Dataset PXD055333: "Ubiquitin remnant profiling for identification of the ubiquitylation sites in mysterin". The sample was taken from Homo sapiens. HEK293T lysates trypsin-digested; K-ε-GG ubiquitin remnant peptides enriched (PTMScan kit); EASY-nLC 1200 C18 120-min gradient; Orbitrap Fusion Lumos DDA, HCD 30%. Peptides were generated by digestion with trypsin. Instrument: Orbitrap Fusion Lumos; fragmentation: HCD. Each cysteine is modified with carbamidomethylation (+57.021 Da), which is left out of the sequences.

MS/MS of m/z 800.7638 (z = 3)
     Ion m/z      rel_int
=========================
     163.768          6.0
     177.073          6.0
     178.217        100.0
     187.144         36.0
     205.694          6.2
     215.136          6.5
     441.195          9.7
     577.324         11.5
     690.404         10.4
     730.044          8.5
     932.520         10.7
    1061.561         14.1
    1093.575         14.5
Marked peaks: 187.144 is a2, 1093.575 is y18++, 1061.561 is y9, 577.324 is y5, 932.520 is y8, 690.404 is y6, 441.195 is PDEV internal, 215.136 is b2
Proposed sequence: TLPDEVLTK(gg)EVEELILTESK (90%)
Formula: C105H178N24O39; Share of listed intensity explained: 47%; Bonds covered: 5 of 19; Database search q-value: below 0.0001; Source protein: Apoptosis inhibitor 5 (API5, Q9BZZ5); Position in protein: 161-180; Species: Homo sapiens; Order not shown by the fragments: T1-L2, P3-V11, E13-L14, L16-K20